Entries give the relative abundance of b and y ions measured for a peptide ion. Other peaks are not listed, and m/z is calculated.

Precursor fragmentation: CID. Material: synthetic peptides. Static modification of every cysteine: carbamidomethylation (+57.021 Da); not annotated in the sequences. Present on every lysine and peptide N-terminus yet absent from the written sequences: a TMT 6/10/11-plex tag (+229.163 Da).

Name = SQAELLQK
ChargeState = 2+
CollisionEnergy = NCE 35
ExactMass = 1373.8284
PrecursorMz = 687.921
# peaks
317.202(150) (b1); 365.755(30) (y4(2+)); 376.276(749) (y1); 430.276(50) (y5(2+)); 445.261(400) (b2);
504.334(609) (y2); 516.298(370) (b3); 529.824(50) (y7(2+)); 617.418(669) (y3); 645.341(999) (b4);
730.502(629) (y4); 758.425(739) (b5); 859.545(420) (y5); 871.509(539) (b6); 930.582(430) (y6);
999.567(519) (b7); 1058.641(270) (y7)

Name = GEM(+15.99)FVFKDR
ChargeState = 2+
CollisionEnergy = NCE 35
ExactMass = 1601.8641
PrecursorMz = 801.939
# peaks
287.192(30) (b1); 290.146(30) (y2); 416.234(220) (b2); 520.808(20) (y6(2+)); 563.270(50) (b3);
594.326(100) (y7(2+)); 647.404(90) (y3); 657.370(20) (b7(2+)); 710.338(70) (b4); 714.883(999) (b8(2+));
794.472(220) (y4); 809.406(40) (b5); 893.541(80) (y5); 956.475(50) (b6); 1040.609(100) (y6);
1187.644(100) (y7); 1313.733(40) (b7); 1316.687(20) (y8); 1428.760(969) (b8)

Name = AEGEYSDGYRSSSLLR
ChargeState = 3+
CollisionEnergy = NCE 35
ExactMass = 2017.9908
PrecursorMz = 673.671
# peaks
288.203(33) (y2); 301.207(33) (b1); 401.287(50) (y3); 430.250(100) (b2); 487.271(33) (b3);
488.319(33) (y4); 575.351(83) (y5); 577.302(17) (y10(2+)); 616.314(316) (b4); 620.818(17) (y11(2+));
662.383(150) (y6); 679.315(50) (b10(2+)); 702.349(200) (y12(2+)); 766.347(33) (b12(2+)); 779.377(100) (b5);
795.381(216) (y14(2+)); 809.863(117) (b13(2+)); 859.903(50) (y15(2+)); 866.409(516) (b6); 922.947(549) (b15(2+));
981.548(999) (y8); 1038.458(83) (b8)

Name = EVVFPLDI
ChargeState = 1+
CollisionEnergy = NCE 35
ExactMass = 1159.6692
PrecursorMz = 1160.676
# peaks
359.213(170) (b1); 360.213(50) (y3); 457.266(70) (y4); 458.281(420) (b2); 557.350(809) (b3);
604.334(50) (y5); 703.403(20) (y6); 704.418(999) (b4); 801.471(50) (b5); 802.471(160) (y7);
914.555(110) (b6); 1029.582(300) (b7)

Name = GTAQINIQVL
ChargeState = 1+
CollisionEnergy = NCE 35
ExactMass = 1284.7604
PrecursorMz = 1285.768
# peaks
388.239(10) (b2); 459.276(40) (b3); 587.335(190) (b4); 700.419(230) (b5); 814.462(470) (b6);
927.546(549) (b7); 1055.605(829) (b8); 1154.673(999) (b9)